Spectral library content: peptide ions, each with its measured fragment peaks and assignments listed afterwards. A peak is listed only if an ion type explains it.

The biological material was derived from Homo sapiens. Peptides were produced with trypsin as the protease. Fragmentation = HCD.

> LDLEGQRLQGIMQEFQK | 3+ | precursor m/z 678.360
mz: 101.072, int: 177 <Q immonium>
mz: 102.056, int: 202 <E immonium>
mz: 104.054, int: 147 <M immonium>
mz: 120.082, int: 999 <F immonium>
mz: 129.103, int: 521 <y(1)-H2O>
mz: 130.087, int: 376 <y(1)-NH3>
mz: 143.119, int: 255 <internal GI-CO>
mz: 147.114, int: 570 <y(1)>
mz: 171.114, int: 139 <internal GI>
mz: 201.124, int: 727 <a(2)>
mz: 215.140, int: 290 <internal LE-CO>
mz: 229.120, int: 612 <b(2)>
mz: 242.151, int: 97 <internal LQ>
mz: 243.135, int: 180 <internal LE>
mz: 257.163, int: 96 <y(2)-H2O>
mz: 258.146, int: 213 <y(2)-NH3>
mz: 260.109, int: 98 <internal MQ>
mz: 275.172, int: 137 <y(2)>
mz: 342.201, int: 103 <b(3)>
mz: 422.245, int: 124 <y(3)>
mz: 753.405, int: 137 <y(12) 2+>
mz: 781.914, int: 671 <y(13) 2+>
mz: 810.385, int: 149 <y(6)>
mz: 837.930, int: 110 <y(14)-NH3 2+>
mz: 846.435, int: 350 <y(14) 2+>
mz: 902.979, int: 288 <y(15) 2+>
mz: 905.462, int: 106 <y(7)-H2O>
mz: 951.978, int: 96 <y(16)-NH3 2+>
mz: 960.488, int: 232 <y(16) 2+>
mz: 980.486, int: 125 <y(8)>
Assignment confidence: 0.99

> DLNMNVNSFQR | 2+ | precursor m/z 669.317
mz: 101.072, int: 64 <Q immonium>
mz: 104.053, int: 80 <M immonium>
mz: 120.081, int: 274 <F immonium>
mz: 175.119, int: 292 <y(1)>
mz: 201.124, int: 999 <a(2)>
mz: 218.096, int: 117 <internal NM-CO>
mz: 228.134, int: 35 <internal LN>
mz: 229.118, int: 394 <b(2)>
mz: 246.091, int: 162 <internal NM>
mz: 276.135, int: 61 <internal FQ>
mz: 303.178, int: 71 <y(2)>
mz: 343.161, int: 380 <b(3)>
mz: 360.133, int: 63 <internal NMN>
mz: 450.246, int: 108 <y(3)>
mz: 537.278, int: 224 <y(4)>
mz: 571.219, int: 38 <b(5)-NH3>
mz: 634.293, int: 76 <y(5)-NH3>
mz: 651.321, int: 664 <y(5)>
mz: 687.312, int: 33 <b(6)>
mz: 750.391, int: 452 <y(6)>
mz: 847.408, int: 111 <y(7)-NH3>
mz: 864.433, int: 905 <y(7)>
mz: 978.448, int: 59 <y(8)-NH3>
mz: 995.474, int: 456 <y(8)>
mz: 1092.488, int: 94 <y(9)-NH3>
mz: 1109.516, int: 301 <y(9)>
Assignment confidence: 0.99

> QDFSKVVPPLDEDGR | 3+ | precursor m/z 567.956
mz: 120.081, int: 217 <F immonium>
mz: 175.119, int: 74 <y(1)>
mz: 183.149, int: 91 <internal PL-CO>
mz: 211.144, int: 66 <internal PL>
mz: 226.082, int: 62 <b(2)-H2O>
mz: 227.066, int: 74 <b(2)-NH3>
mz: 232.141, int: 390 <y(2)>
mz: 244.093, int: 89 <b(2)>
mz: 245.076, int: 31 <internal DE>
mz: 347.170, int: 107 <y(3)>
mz: 391.162, int: 70 <b(3)>
mz: 394.208, int: 35 <b(7)-NH3 2+>
mz: 401.191, int: 248 <y(7) 2+>
mz: 423.223, int: 32 <internal PPLD>
mz: 449.718, int: 999 <y(8) 2+>
mz: 462.271, int: 31 <internal FSKV>
mz: 476.209, int: 177 <y(4)>
mz: 588.276, int: 90 <b(5)-H2O>
mz: 591.238, int: 441 <y(5)>
mz: 606.290, int: 62 <b(5)>
mz: 667.295, int: 99 <internal PPLDED>
mz: 687.346, int: 78 <b(6)-H2O>
mz: 688.333, int: 184 <b(6)-NH3>
mz: 704.322, int: 280 <y(6)>
mz: 787.401, int: 320 <y(14) 2+>
mz: 801.375, int: 903 <y(7)>
mz: 804.424, int: 111 <b(7)>
mz: 898.427, int: 559 <y(8)>
Assignment confidence: 0.99

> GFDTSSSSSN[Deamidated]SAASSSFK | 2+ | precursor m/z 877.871
mz: 120.081, int: 421 <F immonium>
mz: 129.102, int: 43 <y(1)-H2O>
mz: 147.113, int: 120 <y(1)>
mz: 171.077, int: 87 <internal TS-H2O>
mz: 177.102, int: 775 <a(2)>
mz: 189.087, int: 262 <internal TS>
mz: 199.072, int: 68 <internal DT-H2O>
mz: 205.097, int: 436 <b(2)>
mz: 217.082, int: 366 <internal DT>
mz: 263.101, int: 84 <internal FD>
mz: 292.130, int: 57 <a(3)>
mz: 294.181, int: 88 <y(2)>
mz: 320.124, int: 540 <b(3)>
mz: 381.214, int: 99 <y(3)>
mz: 421.172, int: 418 <b(4)>
mz: 468.247, int: 311 <y(4)>
mz: 490.194, int: 362 <b(5)-H2O>
mz: 508.208, int: 281 <b(5)>
mz: 555.276, int: 468 <y(5)>
mz: 577.226, int: 112 <b(6)-H2O>
mz: 595.229, int: 102 <b(6)>
mz: 626.318, int: 525 <y(6)>
mz: 697.356, int: 292 <y(7)>
mz: 784.385, int: 448 <y(8)>
mz: 868.870, int: 90 <parent-H2O 2+>
mz: 899.409, int: 381 <y(9)>
mz: 986.437, int: 652 <y(10)>
mz: 1073.473, int: 651 <y(11)>
mz: 1160.507, int: 931 <y(12)>
mz: 1229.533, int: 135 <y(13)-H2O>
mz: 1247.533, int: 999 <y(13)>
mz: 1334.574, int: 766 <y(14)>
mz: 1435.615, int: 122 <y(15)>
Assignment confidence: 0.99